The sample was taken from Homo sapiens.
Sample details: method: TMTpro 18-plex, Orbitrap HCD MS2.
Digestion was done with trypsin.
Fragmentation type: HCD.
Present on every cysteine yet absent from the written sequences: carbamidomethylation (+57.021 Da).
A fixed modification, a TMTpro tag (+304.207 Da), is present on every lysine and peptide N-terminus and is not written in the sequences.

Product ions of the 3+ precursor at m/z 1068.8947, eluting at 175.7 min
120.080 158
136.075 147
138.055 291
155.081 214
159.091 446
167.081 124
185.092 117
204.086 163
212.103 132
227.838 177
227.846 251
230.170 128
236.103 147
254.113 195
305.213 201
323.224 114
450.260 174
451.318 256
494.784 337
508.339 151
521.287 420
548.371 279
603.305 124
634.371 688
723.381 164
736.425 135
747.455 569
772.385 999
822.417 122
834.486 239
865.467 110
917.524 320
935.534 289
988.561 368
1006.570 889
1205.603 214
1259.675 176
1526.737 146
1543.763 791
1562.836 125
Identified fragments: y1 +K 451.318 | y2 +G 508.339 | y4 +NN 736.425 | y5 +E 865.467 | y8 +PNE 1205.603 | y8++ 603.305 | y12 1543.763 | y12++ 772.385 | b2 +SE 521.287 | b3 +I 634.371 | b4 +I 747.455 | b5 +S 834.486 | b6 +T 935.534 | b7 +A 1006.570 | b12 1562.836 | y12-NH3 1526.737 | b6-H2O 917.524 | b7-H2O 988.561 | b10-H2O 1259.675 | PG internal 155.081 | PS-H2O internal 167.081 | PS internal 185.092 | PN internal 212.103 | immonium W 159.091 | tag ion 305.213
Suggested sequence: SEIISTAPSSWVVPGPSPNEENNGK
How sure: very strong
Mods: only the fixed ones | Molecular formula: C128[13C]14H224N32[15N]4O47 | Calculated monoisotopic mass: 3203.6596 Da | Precursor error: +0.8 ppm | Explained intensity: 74% | Bond coverage: 13 of 24 | Protein: BCL-6 corepressor (BCOR, Q6W2J9) | Position in protein: 499-523 | Taxon: Homo sapiens | Neutral mass: 3203.662 Da | Residues whose order the peaks leave open: S1-E2, P8-V12, P14-S17, P18-E20